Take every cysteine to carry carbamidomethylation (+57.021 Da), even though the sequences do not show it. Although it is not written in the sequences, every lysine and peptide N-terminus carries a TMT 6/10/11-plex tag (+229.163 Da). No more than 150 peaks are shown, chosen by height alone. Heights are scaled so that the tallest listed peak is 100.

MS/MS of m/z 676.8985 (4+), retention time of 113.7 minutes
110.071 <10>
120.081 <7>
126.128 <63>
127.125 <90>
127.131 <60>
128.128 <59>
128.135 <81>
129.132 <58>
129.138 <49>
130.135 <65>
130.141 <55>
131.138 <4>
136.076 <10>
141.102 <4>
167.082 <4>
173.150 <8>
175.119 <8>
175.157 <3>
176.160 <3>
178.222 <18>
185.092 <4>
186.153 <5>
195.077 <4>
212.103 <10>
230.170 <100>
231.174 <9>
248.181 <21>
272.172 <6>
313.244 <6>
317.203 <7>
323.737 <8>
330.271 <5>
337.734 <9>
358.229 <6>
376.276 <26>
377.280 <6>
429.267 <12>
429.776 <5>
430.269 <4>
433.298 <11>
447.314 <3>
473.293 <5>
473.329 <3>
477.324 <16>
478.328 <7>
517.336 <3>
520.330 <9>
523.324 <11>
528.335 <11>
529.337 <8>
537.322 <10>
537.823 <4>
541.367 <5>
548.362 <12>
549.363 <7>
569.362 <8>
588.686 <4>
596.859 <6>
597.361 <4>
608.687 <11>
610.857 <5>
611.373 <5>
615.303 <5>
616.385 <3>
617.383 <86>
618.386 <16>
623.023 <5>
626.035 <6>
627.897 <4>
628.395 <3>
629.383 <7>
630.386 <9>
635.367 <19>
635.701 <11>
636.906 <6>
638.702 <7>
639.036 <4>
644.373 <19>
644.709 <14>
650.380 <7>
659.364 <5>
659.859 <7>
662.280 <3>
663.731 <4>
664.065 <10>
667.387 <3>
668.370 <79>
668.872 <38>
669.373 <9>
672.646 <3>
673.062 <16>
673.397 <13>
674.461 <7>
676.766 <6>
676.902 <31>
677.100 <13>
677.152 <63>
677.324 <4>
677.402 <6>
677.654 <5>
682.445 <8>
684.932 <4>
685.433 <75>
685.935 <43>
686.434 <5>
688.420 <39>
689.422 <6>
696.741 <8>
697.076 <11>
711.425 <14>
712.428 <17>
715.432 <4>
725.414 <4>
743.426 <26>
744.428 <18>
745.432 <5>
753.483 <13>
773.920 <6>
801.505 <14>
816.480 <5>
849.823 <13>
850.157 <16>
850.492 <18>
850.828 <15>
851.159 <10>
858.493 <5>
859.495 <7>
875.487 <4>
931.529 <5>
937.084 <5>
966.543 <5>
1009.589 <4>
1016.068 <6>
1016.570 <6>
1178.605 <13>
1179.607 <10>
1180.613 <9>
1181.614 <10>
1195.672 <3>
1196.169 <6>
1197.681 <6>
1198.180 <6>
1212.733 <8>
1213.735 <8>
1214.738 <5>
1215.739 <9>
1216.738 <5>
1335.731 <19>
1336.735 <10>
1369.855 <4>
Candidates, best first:
#1 SKPSSQFDPNKLAPSGK [almost certain]
Modified residues: only the fixed ones
Precursor error: -3.0 ppm
Explained intensity: 70%
Bonds covered: 15 of 16
From protein: Exosome complex component 10 (Exosc10, P56960)
Precursor neutral mass: 2703.565 Da
Order not shown by the fragments: P3-S4
Assigned peaks: 230.170: cleaved tag, 127.125: reporter ion, 617.383: y4, 128.135: reporter ion, 668.370: b8++, 685.433: y9++, 130.135: reporter ion, 677.152: precursor++++ isotope, 126.128: reporter ion, 127.131: reporter ion, 128.128: reporter ion, 129.132: reporter ion, 130.141: reporter ion, 129.138: reporter ion, 685.935: y9++ isotope, 688.420: y5, 668.872: b8++ isotope, 676.902: precursor++++, 376.276: y1, 1335.731: b8, 635.367: b11+++, 673.062: b12+++, 618.386: y4 isotope, 801.505: y6, 753.483: internal-PNKLA, 673.397: b12+++ isotope, 635.701: b11+++ isotope, 433.298: y2, 697.076: b13+++ isotope, 1336.735: b8 isotope, 212.103: internal-PN, 537.322: b6++, 520.330: y3, 669.373: b8++ 2nd isotope, 231.174: cleaved tag isotope, 337.734: b2++, 569.362: internal-PNK, 682.445: internal-PNKL, 696.741: b13+++, 629.383: internal-KPSS, 659.859: b8-NH3++, 674.461: b2, 120.081: imm(F), 317.203: b1, 377.280: y1 isotope, 1016.068: y15++, 677.402: precursor++++ 2nd isotope, 773.920: b10++, 689.422: y5 isotope, 636.906: y8++, 1016.570: y15++ isotope, 677.654: precursor++++ 3rd isotope, 659.364: b8-H2O++, 686.434: y9++ 2nd isotope, 816.480: y11++, 429.776: b4++, 473.293: b5++, 610.857: b7++, 167.082: internal-PS-H2O, 185.092: internal-PS, 1369.855: y9, 131.138: reporter ion, 627.897: y8-H2O++, 537.823: b6++ isotope, 628.395: y8-H2O++ isotope, 662.280: internal-PSSQFD, 672.646: precursor-NH3++++

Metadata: The sample originates from Mus musculus. Conditions of this sample: strain: mouse embryonic fibroblasts; material: cells; medium: 25 mM glucose medium; extract: Fe-NTA phosphopeptide enrichment; mixed genotypes: IRE1 knockout and IRE1 knockout with IRE1-HA re-expression. Digestion was done with trypsin. Run on Orbitrap Fusion Lumos, fragmented with HCD.